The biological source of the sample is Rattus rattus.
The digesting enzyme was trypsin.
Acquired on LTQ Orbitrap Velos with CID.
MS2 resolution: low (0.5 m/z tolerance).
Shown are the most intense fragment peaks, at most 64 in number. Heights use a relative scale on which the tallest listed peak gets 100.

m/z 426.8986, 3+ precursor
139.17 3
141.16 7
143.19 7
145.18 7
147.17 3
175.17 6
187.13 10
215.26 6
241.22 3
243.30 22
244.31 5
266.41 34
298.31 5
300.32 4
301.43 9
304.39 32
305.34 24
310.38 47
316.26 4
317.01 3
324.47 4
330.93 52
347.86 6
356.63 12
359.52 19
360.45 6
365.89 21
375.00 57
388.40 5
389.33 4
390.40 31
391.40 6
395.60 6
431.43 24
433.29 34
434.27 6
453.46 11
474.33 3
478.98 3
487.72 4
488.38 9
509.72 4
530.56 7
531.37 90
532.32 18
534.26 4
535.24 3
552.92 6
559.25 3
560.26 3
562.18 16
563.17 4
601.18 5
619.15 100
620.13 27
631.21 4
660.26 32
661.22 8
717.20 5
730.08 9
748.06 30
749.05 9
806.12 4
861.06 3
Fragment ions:
ion	m/z
y1+	175.17
y2+	304.39
y5++	310.38
b4++	359.52
y6-H2O++	365.89
y6++	375.00
a1+	390.40
y7++	431.43
y3+	433.29
y3+ M+1	434.27
b6++	488.38
b2+	531.37
b2+ M+1	532.32
b7++	552.92
y4+	562.18
y4+ M+1	563.17
y5+	619.15
y5+ M+1	620.13
b3+	660.26
b3+ M+1	661.22
y6+	748.06
y6+ M+1	749.05
Hits:
  [iTRAQ8plex]-LLEGEEER - 0.99
Elemental formula: C47[13C]7H91N14[15N]O20
Share of listed intensity explained: 65%
Backbone bonds with an ion: 7 of 7
Measured neutral mass: 1277.674 Da